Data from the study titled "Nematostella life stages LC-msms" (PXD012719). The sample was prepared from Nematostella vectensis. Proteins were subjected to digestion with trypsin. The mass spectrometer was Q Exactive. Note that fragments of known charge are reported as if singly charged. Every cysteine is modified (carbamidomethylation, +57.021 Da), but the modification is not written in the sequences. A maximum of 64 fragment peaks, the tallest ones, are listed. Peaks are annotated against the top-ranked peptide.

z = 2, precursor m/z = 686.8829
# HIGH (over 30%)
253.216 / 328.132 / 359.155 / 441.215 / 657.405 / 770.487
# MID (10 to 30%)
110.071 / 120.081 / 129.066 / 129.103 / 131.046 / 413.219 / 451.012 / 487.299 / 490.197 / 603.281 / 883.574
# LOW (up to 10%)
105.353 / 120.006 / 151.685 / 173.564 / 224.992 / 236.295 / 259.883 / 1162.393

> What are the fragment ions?
ion	m/z
y4	487.299
y6 +GL	657.405
y7 +L	770.487
y8 +L	883.574
b1 +[Carbamyl]-S	131.046
b3 +ID	359.155
b4 +M	490.197
b5 +L	603.281

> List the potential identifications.
[Carbamyl]-SIDMLLGLIQAR [fairly high]